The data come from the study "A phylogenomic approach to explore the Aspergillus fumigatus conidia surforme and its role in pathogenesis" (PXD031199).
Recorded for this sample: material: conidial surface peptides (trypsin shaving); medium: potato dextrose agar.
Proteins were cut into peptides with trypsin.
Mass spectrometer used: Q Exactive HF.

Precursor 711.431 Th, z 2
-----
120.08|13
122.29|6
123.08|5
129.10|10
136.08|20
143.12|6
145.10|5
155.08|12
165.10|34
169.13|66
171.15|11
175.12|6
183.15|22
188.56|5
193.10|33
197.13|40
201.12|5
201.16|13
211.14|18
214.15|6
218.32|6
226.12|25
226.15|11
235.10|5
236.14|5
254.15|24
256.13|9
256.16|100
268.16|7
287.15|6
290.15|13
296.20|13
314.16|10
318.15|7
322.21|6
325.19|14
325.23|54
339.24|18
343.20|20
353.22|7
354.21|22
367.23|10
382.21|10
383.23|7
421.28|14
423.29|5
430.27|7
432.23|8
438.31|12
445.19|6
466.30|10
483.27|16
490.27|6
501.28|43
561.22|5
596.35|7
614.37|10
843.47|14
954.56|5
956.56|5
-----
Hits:
* LGPVVLPQKFPLN [likely, 75%]
Neutral mass: 1420.847 Da
Assignments: imm. F 120.08, a2 143.12, b3 268.16, y3-H2O 325.19, a4 339.24, y3 343.20, b4 367.23, a5 438.31, b5 466.30, y4 490.27, y7 843.47, y8 956.56